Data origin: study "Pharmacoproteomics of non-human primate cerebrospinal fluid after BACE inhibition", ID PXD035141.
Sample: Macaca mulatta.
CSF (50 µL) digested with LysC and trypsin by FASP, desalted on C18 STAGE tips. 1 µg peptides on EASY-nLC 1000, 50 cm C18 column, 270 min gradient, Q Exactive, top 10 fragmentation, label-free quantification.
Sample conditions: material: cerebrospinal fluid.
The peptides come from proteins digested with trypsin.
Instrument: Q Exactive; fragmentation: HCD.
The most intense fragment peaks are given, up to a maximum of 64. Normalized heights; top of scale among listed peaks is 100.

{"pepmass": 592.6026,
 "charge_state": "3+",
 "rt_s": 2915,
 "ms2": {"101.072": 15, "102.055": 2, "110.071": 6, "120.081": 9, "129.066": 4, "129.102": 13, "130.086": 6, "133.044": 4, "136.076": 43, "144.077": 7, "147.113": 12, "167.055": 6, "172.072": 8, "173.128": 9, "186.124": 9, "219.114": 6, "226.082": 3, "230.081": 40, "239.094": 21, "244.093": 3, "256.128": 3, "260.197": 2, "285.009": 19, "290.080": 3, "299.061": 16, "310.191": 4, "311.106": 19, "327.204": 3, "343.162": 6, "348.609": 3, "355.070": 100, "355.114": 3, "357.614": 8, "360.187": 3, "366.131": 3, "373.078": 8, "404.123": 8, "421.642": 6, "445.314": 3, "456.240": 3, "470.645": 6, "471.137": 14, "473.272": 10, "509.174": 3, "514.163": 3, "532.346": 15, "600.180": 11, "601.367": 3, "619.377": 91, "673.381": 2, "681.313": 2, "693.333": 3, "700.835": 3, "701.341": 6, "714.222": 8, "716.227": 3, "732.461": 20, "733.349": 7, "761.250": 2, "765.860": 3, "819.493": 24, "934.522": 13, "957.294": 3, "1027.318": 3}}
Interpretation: YM(ox)C(cam)ENQDSISSK(cam)LK
Certainty: 0.90
Elemental formula: C72H118N20O28S2; Theoretical neutral mass: 1774.7866 Da; Precursor error: -0.3 ppm; Cleavages seen: 12 of 13; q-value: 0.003; Measured neutral mass: 1774.786 Da; Order not fixed by the main ion series: Y1-M2
Fragment matches: 147.113: y1, 260.197: y2, 445.314: y3, 532.346: y4, 619.377: y5, 310.191: y5++, 732.461: y6, 819.493: y7, 934.522: y8, 733.349: y12++, 311.106: b2, 471.137: b3, 600.180: b4, 714.222: b5, 129.102: y1-H2O, 130.086: y1-NH3, 601.367: y5-H2O, 1027.318: b8-NH3, 226.082: internal-EN-H2O, 244.093: internal-EN, 290.080: internal-C(cam)E, 360.187: internal-SSK(cam), 404.123: internal-C(cam)EN, 473.272: internal-ISSK(cam), 101.072: immonium Q, 102.055: immonium E, 133.044: immonium C(cam), 136.076: immonium Y